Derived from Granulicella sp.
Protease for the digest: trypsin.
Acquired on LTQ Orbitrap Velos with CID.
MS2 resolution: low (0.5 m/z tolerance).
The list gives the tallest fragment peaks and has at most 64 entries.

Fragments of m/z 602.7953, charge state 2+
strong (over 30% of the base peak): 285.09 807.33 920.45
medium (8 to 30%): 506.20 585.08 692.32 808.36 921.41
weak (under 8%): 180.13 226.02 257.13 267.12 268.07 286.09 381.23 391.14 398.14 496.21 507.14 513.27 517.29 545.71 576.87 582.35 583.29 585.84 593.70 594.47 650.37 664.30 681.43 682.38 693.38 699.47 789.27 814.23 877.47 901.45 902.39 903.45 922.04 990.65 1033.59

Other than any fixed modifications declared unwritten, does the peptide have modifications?
No.

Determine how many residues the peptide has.
Residues: 11.

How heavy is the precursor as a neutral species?
Taking the proton mass 1.00728 off the m/z and then multiplying by 2 gives 1203.576 Da.

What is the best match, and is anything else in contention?
NGIIDSVDSER
Assignment confidence: 0.99

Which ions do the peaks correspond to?
391.14 [y3], 506.20 [y4], 692.32 [y6], 807.33 [y7], 920.45 [y8], 1033.59 [y9], 517.29 [y9^2], 285.09 [b3], 398.14 [b4], 513.27 [b5], 814.23 [b8], 901.45 [b9], 902.39 [y8-H2O], 267.12 [b3-H2O], 268.07 [b3-NH3], 381.23 [b4-NH3], 583.29 [b6-NH3], 257.13 [a3], 593.70 [precursor-H2O^2], 507.14 [y4 isotope], 693.38 [y6 isotope], 808.36 [y7 isotope], 921.41 [y8 isotope]

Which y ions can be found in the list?
y3, y4, y6, y7, y8 and y9.